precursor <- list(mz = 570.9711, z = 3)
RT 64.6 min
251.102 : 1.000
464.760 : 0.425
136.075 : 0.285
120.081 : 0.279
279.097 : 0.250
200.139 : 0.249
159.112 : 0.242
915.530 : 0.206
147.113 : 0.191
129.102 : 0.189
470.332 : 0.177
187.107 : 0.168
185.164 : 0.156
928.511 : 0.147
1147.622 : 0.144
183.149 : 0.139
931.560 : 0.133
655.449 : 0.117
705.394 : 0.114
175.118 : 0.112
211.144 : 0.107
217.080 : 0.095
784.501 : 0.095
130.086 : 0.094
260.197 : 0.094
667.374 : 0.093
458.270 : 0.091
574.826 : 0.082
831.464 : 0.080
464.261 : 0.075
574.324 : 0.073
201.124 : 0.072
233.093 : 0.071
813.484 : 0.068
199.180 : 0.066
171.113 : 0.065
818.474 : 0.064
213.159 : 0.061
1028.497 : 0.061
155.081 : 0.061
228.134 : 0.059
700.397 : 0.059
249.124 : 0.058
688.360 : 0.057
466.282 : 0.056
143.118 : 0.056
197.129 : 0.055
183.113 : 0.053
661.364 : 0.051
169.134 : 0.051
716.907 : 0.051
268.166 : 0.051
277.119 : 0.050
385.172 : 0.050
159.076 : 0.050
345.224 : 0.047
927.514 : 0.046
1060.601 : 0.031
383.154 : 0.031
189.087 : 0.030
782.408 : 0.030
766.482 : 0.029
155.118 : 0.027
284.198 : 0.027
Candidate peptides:
1. DYVSVSEFEGKPILK 99%
PTMs: none
Calculated monoisotopic mass: 1709.8876 Da
Intensity explained: 59%
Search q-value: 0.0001
Peaks accounted for:
imm. F 120.08
y1-H2O 129.10
y1-NH3 130.09
imm. Y 136.08
y1 147.11
int. VS-CO 159.11
int. PI-CO 183.15
int. VS 187.11
int. SE-CO 189.09
int. PI 211.14
int. SE 217.08
int. EF-CO 249.12
a2 251.10
y2 260.20
int. EF 277.12
b2 279.10
y8(2+) 466.28
y4 470.33
y10(2+) 574.32
y10(2+) 13C 574.83
y6 655.45
y12(2+) 667.37
y13(2+) 716.91
y7-H2O 766.48
y7 784.50
y8 931.56
y9 1060.60
y10 1147.62

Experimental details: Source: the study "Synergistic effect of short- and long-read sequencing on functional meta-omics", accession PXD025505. Proteins co-extracted from frozen feces (Qiagen AllPrep, APP buffer precipitation); 1 µg run into one SDS gel band, in-gel reduction, alkylation and trypsin digestion; nanoLC-MS/MS with a 120 min gradient on a Q Exactive HF, data-dependent top-10. The sample: organism: human gut metagenome; material: feces; clinical group: healthy; extract: protein fraction from sequential DNA/RNA/protein extraction, in-gel tryptic digest. The enzyme used for digestion was trypsin. Acquisition instrument: Q Exactive HF.